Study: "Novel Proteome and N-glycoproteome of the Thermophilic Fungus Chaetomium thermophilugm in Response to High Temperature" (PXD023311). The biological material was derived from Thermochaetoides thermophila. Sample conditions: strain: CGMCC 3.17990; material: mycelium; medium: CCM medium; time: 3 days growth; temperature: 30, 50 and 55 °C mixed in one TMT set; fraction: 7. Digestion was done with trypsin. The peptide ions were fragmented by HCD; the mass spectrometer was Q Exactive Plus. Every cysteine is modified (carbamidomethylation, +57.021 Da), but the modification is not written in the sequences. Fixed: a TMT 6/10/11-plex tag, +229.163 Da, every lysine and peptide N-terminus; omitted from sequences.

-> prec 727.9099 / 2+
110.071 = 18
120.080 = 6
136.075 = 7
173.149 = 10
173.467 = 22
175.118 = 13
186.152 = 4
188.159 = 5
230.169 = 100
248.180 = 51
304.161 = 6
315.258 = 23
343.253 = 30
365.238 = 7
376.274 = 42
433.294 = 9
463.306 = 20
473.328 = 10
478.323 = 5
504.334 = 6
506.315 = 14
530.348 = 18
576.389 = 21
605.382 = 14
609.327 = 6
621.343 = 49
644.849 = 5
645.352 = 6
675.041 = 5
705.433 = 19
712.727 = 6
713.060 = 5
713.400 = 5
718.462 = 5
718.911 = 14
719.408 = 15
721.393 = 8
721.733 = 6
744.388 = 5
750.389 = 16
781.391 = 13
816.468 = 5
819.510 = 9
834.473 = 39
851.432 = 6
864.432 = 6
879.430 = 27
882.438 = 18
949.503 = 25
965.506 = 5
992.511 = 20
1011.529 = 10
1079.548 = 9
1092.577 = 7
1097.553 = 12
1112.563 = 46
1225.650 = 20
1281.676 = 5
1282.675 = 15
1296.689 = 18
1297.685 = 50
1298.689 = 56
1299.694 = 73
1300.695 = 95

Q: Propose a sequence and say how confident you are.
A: LYDEELSK
Reliability: 99%

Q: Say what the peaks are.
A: 136.08: immonium Y; 230.17: whole tag; 315.26: a1; 343.25: b1; 376.27: y1; 463.31: y2; 478.32: a2; 506.32: b2; 576.39: y3; 621.34: b3; 705.43: y4; 718.91: precursor-18^2; 719.41: precursor-18^2+i; 750.39: b4; 816.47: y5-18; 834.47: y5; 851.43: a5; 879.43: b5; 949.50: y6; 992.51: b6; 1079.55: b7; 1112.56: y7

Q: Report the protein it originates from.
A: Uncharacterized protein (CTHT_0000940, G0RYX7, Chaetomium thermophilum), residues 583 to 590.

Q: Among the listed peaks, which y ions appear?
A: y1, y2, y3, y4, y5, y6 and y7.

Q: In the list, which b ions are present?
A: b1, b2, b3, b4, b5, b6 and b7.